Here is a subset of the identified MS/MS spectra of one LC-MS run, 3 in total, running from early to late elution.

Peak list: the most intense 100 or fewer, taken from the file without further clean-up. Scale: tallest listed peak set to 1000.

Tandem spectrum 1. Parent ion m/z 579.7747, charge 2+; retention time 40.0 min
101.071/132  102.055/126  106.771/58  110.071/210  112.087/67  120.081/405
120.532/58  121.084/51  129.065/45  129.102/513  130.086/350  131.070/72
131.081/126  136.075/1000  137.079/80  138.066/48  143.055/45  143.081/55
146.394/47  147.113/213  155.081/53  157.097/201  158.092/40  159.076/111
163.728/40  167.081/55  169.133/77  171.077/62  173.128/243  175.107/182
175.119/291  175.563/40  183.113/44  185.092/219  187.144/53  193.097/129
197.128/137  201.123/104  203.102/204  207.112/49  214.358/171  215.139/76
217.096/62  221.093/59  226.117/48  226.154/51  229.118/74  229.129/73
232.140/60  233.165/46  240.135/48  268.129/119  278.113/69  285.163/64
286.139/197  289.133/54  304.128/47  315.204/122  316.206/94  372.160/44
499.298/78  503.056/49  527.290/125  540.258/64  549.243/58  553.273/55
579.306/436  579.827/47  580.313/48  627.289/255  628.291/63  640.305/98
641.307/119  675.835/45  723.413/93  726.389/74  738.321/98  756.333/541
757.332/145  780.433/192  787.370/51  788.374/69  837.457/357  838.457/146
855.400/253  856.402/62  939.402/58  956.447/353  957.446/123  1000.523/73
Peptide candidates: {"TTTVESSFMR": "confident"}
Bond coverage: 6 of 9; Source protein: Smoothelin (Smtn, Q921U8); Location: 682-691
Peak identities:
- 102.055: Imm-E
- 112.087: Imm-R-17
- 120.081: Imm-F
- 121.084: Imm-F iso1
- 158.092: y_1-17
- 175.107: a_2
- 175.119: y_1
- 185.092: b_2-18
- 203.102: b_2
- 286.139: b_3-18
- 289.133: y_2-17
- 540.258: y_4
- 627.289: y_5
- 628.291: y_5 iso1
- 738.321: y_6-18
- 756.333: y_6
- 757.332: y_6 iso1
- 855.400: y_7
- 856.402: y_7 iso1
- 956.447: y_8
- 957.446: y_8 iso1

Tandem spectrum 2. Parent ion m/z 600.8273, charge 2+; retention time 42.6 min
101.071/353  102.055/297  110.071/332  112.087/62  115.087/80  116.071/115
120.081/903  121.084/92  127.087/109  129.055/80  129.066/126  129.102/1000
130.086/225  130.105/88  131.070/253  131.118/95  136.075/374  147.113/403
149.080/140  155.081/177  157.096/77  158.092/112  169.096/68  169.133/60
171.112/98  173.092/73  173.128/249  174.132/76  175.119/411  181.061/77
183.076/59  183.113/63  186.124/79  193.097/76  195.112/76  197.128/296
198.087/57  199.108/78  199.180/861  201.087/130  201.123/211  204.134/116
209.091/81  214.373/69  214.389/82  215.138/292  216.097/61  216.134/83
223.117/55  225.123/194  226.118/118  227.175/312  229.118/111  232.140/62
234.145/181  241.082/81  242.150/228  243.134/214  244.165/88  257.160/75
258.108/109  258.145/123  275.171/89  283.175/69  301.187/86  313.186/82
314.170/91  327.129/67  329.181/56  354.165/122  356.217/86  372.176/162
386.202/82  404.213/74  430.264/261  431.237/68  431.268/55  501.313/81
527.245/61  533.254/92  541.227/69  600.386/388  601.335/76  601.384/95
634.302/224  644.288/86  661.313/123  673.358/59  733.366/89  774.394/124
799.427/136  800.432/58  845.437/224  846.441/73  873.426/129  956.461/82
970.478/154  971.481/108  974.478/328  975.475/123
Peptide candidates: {"LLEALQEEQK": "confident"}
Bond coverage: 8 of 9; Source protein: Centrosomal protein of 63 kDa (Cep63, Q3UPP8); Location: 261-270
Peak identities:
- 101.071: Imm-Q
- 102.055: Imm-E
- 129.102: y_1-18
- 130.086: y_1-17
- 130.105: y_1-18 iso1
- 147.113: y_1
- 199.180: a_2
- 227.175: b_2
- 257.160: y_2-18
- 258.145: y_2-17
- 275.171: y_2
- 313.186: internal-ALQ
- 314.170: internal-LEA
- 356.217: b_3
- 386.202: y_3-18
- 404.213: y_3
- 533.254: y_4
- 644.288: y_5-17
- 661.313: y_5
- 774.394: y_6
- 845.437: y_7
- 846.441: y_7 iso1
- 956.461: y_8-18
- 974.478: y_8
- 975.475: y_8 iso1

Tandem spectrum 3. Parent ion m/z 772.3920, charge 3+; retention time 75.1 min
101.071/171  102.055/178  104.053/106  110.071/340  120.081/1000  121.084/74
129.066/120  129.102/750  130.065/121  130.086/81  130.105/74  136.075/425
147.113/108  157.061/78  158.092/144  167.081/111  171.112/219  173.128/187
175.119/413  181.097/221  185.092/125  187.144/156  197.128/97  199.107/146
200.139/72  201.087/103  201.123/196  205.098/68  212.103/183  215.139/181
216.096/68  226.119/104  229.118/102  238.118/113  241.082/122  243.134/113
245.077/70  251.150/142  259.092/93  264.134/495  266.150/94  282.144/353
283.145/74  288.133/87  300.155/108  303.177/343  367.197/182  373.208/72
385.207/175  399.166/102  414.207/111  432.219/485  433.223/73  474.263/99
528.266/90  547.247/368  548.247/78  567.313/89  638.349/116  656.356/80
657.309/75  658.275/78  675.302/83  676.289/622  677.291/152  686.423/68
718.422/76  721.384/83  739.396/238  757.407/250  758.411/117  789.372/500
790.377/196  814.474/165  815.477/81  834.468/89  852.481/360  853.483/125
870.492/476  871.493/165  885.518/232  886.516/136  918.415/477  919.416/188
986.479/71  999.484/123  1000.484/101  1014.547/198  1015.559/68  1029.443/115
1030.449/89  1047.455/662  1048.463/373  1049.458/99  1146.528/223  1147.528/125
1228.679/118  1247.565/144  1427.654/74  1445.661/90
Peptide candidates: {"TPSVTSLALPTTVEELEDEGAR": "confident"}
Bond coverage: 14 of 21; Source protein: U3 small nucleolar RNA-associated protein 14 homolog A (Utp14a, Q640M1); Location: 565-586
Peak identities:
- 101.071: internal-GA-28
- 102.055: Imm-E
- 129.066: internal-GA
- 158.092: y_1-17
- 167.081: internal-PS-18
- 171.112: a_2
- 173.128: internal-VT-28
- 175.119: y_1
- 181.097: b_2-18
- 185.092: internal-PS
- 199.107: b_2
- 201.123: internal-VT
- 215.139: internal-EL-28
- 229.118: internal-VE
- 241.082: internal-EE-18
- 243.134: internal-EL
- 245.077: internal-ED
- 259.092: internal-EE
- 282.144: internal-PTT-18
- 283.145: internal-PTT-18 iso1
- 300.155: internal-PTT
- 303.177: y_3
- 367.197: b_4-18
- 373.208: internal-TSLA
- 385.207: b_4
- 414.207: y_4-18
- 432.219: y_4
- 433.223: y_4 iso1
- 528.266: internal-PTTVE
- 547.247: y_5
- 548.247: y_5 iso1
- 657.309: internal-PTTVEE
- 658.275: y_6-18
- 676.289: y_6
- 677.291: y_6 iso1
- 739.396: b_8-18
- 757.407: b_8
- 758.411: b_8 iso1
- 789.372: y_7
- 790.377: y_7 iso1
- 852.481: b_9-18
- 853.483: b_9-18 iso1
- 870.492: b_9
- 871.493: b_9 iso1
- 918.415: y_8
- 919.416: y_8 iso1
- 1029.443: y_9-18
- 1030.449: y_9-18 iso1
- 1047.455: y_9
- 1048.463: y_9 iso1
- 1049.458: y_9 iso2
- 1146.528: y_10
- 1147.528: y_10 iso1
- 1247.565: y_11
- 1427.654: y_13-18
- 1445.661: y_13

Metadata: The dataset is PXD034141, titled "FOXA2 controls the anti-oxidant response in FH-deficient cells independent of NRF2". Sample: Mus musculus. The sample: strain: Fh1-/- clone 1 cell line; material: cells; genotype: Fh1 knockout; time: 48 hours culture; extract: RIME immunoprecipitation, on-bead tryptic digest. enzyme=trypsin. Spectra were acquired by HCD fragmentation; the instrument was Q Exactive HF.